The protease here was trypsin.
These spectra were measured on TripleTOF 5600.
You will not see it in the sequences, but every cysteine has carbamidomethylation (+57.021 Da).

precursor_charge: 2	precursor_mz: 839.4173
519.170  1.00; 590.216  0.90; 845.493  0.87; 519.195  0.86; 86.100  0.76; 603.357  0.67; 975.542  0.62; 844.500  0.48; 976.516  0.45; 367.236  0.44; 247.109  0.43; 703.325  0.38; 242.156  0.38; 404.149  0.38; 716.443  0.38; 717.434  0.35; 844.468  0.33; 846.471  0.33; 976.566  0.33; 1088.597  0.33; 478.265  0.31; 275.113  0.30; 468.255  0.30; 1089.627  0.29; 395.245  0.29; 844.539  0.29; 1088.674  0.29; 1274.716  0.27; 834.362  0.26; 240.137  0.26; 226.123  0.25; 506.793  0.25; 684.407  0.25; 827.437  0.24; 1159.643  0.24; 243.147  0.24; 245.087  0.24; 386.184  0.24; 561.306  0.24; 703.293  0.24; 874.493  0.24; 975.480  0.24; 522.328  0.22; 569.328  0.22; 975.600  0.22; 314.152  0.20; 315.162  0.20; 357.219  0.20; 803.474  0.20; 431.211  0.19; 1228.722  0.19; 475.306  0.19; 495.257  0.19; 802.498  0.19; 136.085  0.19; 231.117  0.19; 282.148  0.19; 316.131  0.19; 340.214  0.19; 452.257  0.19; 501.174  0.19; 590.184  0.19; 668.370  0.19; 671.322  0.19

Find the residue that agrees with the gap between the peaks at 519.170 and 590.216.
A residue mass of 71.037, that of alanine (A), matches the observed gap of 71.046.

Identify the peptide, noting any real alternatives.
1. (pyro)-QYEDALMQLESVLR, 99%

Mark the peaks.
247.109 is a2, 404.149 is b3, 501.174 is b4-H2O, 519.170 is b4, 590.216 is b5, 603.357 is y5, 703.293 is b6, 716.443 is y6, 844.500 is y7, 975.542 is y8, 1088.597 is y9, 1159.643 is y10, 1274.716 is y11